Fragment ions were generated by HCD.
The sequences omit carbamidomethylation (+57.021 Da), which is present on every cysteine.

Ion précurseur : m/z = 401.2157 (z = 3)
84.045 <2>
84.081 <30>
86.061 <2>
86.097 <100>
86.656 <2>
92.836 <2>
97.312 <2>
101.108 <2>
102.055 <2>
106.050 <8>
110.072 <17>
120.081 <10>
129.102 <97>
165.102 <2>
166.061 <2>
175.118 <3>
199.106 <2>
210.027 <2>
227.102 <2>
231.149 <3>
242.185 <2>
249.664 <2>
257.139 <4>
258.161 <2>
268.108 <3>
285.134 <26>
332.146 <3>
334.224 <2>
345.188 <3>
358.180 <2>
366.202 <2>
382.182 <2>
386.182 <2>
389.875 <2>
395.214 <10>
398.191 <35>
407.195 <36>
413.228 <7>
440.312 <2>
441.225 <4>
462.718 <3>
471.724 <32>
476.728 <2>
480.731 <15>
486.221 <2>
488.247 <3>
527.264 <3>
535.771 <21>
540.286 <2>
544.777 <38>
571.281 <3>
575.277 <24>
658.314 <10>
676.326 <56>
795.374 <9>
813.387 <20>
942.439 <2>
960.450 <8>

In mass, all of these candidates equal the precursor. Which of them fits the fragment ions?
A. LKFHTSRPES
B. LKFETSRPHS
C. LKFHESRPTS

Result: A, LKFHTSRPES.

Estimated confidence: 0.99
Marked peaks: imm E-H2O (84.045), imm K-NH3 (84.081), imm L/I (86.097), imm K (101.108), imm E (102.055), y1 (106.050), imm H (110.072), imm F (120.081), int. PE-CO (199.106), int. PE (227.102), b2 (242.185), int. FH-CO (257.139), int. FH (285.134), y3 (332.146), int. TSR (345.188), int. FHT (386.182), precursor-H2O^3 (395.214), y7-H2O^2 (398.191), y7^2 (407.195), int. KFH (413.228), y8-H2O^2 (471.724), y8^2 (480.731), y4 (488.247), y9-H2O^2 (535.771), b9-NH3^2 (540.286), y9^2 (544.777), y5 (575.277), y6-H2O (658.314), y6 (676.326), y7-H2O (795.374), y7 (813.387), y8-H2O (942.439), y8 (960.450)